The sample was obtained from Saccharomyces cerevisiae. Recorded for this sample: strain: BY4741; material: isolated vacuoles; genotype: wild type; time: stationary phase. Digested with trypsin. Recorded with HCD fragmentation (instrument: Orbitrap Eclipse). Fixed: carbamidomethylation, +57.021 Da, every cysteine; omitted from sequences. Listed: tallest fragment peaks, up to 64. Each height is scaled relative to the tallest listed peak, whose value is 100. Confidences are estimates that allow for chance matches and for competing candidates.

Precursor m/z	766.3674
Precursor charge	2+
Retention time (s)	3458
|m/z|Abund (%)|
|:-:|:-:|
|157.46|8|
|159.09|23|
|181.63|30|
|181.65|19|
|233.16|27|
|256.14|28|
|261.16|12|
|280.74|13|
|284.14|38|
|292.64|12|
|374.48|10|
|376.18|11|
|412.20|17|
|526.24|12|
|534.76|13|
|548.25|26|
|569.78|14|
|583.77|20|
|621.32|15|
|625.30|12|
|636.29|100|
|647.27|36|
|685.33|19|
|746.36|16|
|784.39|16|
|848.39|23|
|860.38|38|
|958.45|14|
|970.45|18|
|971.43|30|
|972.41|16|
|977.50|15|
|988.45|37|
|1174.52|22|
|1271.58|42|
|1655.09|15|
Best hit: LFPWQNVGEFHAS
Confidence: 0.99
Precursor error: -3.5 ppm; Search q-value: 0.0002; Protein match: Tricalbin-3 (TCB3, Q03640); Organism: Saccharomyces cerevisiae
What each peak is:
ion	m/z
y11++	636.29
y11	1271.58
int PW	284.14
y8	860.38
y9	988.45
y6	647.27
y9-NH3	971.43
int PW-CO	256.14
a2	233.16
immonium W	159.09
y10	1174.52
y9-H2O	970.45
int PWQ	412.20
y7	746.36
b2	261.16